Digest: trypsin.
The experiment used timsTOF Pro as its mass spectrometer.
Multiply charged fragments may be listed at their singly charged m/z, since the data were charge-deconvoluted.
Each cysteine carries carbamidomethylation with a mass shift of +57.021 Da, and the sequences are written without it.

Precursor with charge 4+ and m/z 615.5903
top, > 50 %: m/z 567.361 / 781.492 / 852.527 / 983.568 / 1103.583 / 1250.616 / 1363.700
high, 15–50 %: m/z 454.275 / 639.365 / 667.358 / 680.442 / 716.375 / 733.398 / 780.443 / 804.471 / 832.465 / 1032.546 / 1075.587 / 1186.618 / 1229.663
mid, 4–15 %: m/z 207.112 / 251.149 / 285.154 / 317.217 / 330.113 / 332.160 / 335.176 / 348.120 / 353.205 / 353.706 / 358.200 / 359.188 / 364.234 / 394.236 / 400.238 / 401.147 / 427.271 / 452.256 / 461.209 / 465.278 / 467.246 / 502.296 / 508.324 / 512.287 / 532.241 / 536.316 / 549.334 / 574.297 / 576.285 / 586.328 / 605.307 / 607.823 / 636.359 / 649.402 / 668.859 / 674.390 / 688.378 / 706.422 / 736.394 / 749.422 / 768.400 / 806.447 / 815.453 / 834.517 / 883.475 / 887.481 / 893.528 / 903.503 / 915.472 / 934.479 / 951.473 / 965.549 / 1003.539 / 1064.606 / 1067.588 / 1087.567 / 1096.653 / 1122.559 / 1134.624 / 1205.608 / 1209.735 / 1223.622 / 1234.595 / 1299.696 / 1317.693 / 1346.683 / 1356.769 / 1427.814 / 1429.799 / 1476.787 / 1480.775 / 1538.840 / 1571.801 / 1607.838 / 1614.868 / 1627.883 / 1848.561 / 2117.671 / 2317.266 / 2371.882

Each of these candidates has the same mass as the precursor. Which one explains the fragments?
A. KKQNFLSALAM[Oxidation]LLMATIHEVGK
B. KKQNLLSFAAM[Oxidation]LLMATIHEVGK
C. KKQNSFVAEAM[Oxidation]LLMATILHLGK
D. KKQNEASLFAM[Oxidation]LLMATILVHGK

Answer: C (KKQNSFVAEAM[Oxidation]LLMATILHLGK).

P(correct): 0.99
What each peak is: y3 (317.217), y4 (454.275), y5 (567.361), y6 (680.442), y7 (781.492), y8 (852.527), y9 (983.568), y10 (1096.653), y11 (1209.735), y12 (1356.769), y13 (1427.814), y15 (1627.883), b5 (586.328), b6 (733.398), b7 (832.465), b8 (903.503), b8²⁺ (452.256), b9 (1032.546), b10 (1103.583), b11 (1250.616), b12 (1363.700), b13 (1476.787), b14 (1607.838), b18²⁺ (1003.539), y8-H2O (834.517), y9-H2O (965.549), y14-H2O (1538.840), b5-NH3²⁺ (285.154), b6-NH3 (716.375), b6-H2O²⁺ (358.200), b11-CH4SO (1186.618), b12-CH4SO (1299.696), b12-NH3 (1346.683), b15-CH4SO (1614.868), a7 (804.471), a10 (1075.587), int. LH (251.149), int. EAM[Oxidation]-H2O (330.113), int. AM[Oxidation]L (332.160), int. EAM[Oxidation] (348.120), int. ILH (364.234), int. EAM[Oxidation]L (461.209), int. TILH (465.278)